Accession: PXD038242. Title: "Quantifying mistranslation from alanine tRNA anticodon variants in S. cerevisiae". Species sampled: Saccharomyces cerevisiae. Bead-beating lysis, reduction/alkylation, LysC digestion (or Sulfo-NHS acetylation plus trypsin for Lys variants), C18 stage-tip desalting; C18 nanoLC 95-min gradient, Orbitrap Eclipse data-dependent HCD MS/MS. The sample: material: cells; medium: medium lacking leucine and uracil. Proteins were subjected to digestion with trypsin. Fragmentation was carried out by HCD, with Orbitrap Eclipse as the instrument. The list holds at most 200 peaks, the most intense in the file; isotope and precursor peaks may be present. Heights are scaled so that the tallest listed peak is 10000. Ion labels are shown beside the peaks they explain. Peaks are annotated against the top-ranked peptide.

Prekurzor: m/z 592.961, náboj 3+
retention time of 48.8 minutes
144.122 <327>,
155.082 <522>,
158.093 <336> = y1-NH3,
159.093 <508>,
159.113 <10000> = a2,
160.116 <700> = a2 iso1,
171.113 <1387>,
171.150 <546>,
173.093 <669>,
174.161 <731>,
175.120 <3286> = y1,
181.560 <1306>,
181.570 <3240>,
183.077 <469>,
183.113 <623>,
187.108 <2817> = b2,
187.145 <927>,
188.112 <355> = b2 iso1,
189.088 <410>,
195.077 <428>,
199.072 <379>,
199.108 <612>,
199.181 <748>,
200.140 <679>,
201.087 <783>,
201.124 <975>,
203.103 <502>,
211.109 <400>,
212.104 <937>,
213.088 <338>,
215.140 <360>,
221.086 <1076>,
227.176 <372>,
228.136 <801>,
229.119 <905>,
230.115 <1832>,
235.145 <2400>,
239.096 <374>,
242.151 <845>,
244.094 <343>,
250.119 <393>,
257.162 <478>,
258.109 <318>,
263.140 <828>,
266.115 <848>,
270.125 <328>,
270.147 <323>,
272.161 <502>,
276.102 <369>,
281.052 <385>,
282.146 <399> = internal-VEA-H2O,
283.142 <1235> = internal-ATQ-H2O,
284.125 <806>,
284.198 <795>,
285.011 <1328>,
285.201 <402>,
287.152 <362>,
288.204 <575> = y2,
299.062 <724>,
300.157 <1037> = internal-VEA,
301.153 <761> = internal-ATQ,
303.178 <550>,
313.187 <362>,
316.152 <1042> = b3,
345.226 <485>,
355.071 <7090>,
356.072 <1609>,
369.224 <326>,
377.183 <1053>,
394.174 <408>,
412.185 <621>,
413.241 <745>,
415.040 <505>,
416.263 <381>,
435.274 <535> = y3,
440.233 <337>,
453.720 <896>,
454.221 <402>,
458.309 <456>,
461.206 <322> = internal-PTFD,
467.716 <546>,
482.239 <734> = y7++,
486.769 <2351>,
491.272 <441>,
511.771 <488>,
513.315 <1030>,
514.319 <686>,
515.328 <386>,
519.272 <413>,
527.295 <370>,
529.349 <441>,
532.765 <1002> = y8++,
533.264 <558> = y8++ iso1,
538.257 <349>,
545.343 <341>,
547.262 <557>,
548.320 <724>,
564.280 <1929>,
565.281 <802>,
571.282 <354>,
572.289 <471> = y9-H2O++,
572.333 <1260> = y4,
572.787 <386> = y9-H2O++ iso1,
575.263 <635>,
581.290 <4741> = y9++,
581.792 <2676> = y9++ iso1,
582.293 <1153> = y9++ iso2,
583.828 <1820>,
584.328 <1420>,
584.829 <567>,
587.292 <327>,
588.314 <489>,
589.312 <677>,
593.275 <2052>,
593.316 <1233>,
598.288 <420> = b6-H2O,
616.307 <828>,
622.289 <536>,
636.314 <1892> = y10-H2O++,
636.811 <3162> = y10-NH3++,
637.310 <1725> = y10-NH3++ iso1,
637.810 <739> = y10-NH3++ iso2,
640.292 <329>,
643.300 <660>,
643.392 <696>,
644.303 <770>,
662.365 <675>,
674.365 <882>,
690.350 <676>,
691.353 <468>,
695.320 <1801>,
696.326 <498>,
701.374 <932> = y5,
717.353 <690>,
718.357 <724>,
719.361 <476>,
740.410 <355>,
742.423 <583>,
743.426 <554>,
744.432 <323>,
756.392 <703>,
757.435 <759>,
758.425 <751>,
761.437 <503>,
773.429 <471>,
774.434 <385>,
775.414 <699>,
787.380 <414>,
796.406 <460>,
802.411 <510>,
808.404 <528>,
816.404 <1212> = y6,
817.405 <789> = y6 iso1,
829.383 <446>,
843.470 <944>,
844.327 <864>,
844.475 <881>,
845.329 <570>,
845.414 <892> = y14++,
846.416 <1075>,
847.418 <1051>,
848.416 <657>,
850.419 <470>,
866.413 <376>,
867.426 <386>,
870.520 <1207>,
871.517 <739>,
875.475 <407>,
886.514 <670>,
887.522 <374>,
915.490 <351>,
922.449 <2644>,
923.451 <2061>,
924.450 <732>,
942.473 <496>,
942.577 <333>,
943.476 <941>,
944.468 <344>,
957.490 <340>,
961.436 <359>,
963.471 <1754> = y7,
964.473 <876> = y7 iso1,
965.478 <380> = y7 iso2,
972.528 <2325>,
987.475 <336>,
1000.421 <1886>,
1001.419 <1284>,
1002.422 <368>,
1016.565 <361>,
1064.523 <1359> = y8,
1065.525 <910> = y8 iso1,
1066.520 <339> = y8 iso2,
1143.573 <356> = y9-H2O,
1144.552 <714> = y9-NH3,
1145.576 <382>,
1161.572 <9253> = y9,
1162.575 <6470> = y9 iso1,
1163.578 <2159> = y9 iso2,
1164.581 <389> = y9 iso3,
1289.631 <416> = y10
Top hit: SVEATQPTFDEHFIR, probability 0.99
Modifications: none | Chemical formula: C79H117N21O26 | Measured neutral mass: 1775.861 Da | Residues the ladder does not order: A4-T5